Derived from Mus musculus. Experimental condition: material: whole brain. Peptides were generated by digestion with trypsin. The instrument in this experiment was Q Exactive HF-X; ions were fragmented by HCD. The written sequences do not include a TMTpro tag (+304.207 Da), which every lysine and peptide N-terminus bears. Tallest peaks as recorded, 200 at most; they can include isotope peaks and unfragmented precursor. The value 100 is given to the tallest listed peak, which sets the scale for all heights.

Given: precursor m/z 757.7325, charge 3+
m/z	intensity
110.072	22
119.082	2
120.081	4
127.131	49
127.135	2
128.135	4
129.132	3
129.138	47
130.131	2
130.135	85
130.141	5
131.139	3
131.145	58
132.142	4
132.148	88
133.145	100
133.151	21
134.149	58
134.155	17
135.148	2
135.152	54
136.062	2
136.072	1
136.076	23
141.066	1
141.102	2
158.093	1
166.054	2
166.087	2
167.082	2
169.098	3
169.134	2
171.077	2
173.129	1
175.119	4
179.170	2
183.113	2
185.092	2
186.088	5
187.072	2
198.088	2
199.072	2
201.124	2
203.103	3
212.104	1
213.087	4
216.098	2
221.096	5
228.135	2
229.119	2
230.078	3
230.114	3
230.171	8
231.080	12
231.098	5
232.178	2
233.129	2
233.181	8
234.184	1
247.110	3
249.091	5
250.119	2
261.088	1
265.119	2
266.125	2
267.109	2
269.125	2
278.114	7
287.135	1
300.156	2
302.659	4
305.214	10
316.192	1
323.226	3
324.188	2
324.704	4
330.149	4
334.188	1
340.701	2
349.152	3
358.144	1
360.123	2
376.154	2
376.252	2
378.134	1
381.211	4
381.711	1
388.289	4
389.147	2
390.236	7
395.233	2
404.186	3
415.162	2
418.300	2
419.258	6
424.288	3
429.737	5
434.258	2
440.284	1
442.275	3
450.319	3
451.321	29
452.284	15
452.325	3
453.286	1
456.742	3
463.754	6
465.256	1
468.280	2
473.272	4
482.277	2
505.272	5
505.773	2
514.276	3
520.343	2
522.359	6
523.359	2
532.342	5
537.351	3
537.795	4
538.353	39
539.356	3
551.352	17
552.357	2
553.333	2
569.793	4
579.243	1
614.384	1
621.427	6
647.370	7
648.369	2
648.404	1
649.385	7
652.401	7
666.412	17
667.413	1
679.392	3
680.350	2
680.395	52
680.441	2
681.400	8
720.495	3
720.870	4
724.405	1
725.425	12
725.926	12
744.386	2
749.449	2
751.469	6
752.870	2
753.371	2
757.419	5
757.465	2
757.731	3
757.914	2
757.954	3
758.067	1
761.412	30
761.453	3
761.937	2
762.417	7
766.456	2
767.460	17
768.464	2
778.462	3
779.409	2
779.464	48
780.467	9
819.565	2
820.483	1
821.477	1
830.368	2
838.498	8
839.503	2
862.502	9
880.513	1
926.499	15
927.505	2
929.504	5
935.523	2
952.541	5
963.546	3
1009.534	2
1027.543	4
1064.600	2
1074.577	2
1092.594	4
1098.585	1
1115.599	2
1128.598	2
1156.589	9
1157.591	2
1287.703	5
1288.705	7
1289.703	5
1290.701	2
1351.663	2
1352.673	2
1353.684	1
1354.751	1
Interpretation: FVEVM[+15.9949]TEYNATQSK (confidence 0.99)
Mods: oxidation on M5
Explained intensity: 75%
Cleavages seen: 13 of 13
Precursor neutral mass: 2270.176 Da
Identified fragments: 451.321 y1, 538.353 y2, 666.412 y3, 767.460 y4, 838.498 y5, 952.541 y6, 1115.599 y7, 452.284 b1, 551.352 b2, 680.395 b3, 779.464 b4, 926.499 b5, 1027.543 b6, 1156.589 b7, 520.343 y2-H2O, 648.404 y3-H2O, 649.385 y3-NH3, 324.704 y3-H2O^2+, 749.449 y4-H2O, 820.483 y5-H2O, 1098.585 y7-NH3, 761.453 b4-H2O, 862.502 b5-CH4SO, 963.546 b6-CH4SO, 1009.534 b6-H2O, 1092.594 b7-CH4SO, 424.288 a1, 652.401 a3, 751.469 a4, 1128.598 a7, 757.731 prec^3+, 158.093 int. NA-CO, 186.088 int. NA, 198.088 int. QS-H2O, 201.124 int. VE-CO, 203.103 int. TE-CO, 212.104 int. TQ-H2O, 213.087 int. TE-H2O, 216.098 int. QS, 221.096 int. M[+15.9949]T-CO, 229.119 int. VE, 230.114 int. TQ, 231.080 int. M[+15.9949]T-H2O, 231.098 int. TE, 247.110 int. VM[+15.9949], 249.091 int. M[+15.9949]T, 250.119 int. YN-CO, 269.125 int. NAT-H2O, 278.114 int. YN, 287.135 int. NAT, 349.152 int. YNA, 358.144 int. EVM[+15.9949]-H2O, 360.123 int. M[+15.9949]TE-H2O, 376.154 int. EVM[+15.9949], 378.134 int. M[+15.9949]TE, 120.081 F immonium, 136.076 Y immonium, 305.214 intact tag, 127.131 reporter ion, 127.135 reporter ion, 128.135 reporter ion, 129.132 reporter ion, 129.138 reporter ion, 130.131 reporter ion, 130.135 reporter ion, 130.141 reporter ion, 131.139 reporter ion, 131.145 reporter ion, 132.142 reporter ion, 132.148 reporter ion, 133.145 reporter ion, 133.151 reporter ion, 134.149 reporter ion, 134.155 reporter ion, 135.148 reporter ion, 135.152 reporter ion, 452.325 y1 13C, 453.286 b1 13C, 539.356 y2 13C, 552.357 b2 13C, 667.413 y3 13C, 681.400 b3 13C, 758.067 prec^3+ 13C, 768.464 y4 13C, 780.467 b4 13C, 839.503 y5 13C, 927.505 b5 13C, 1157.591 b7 13C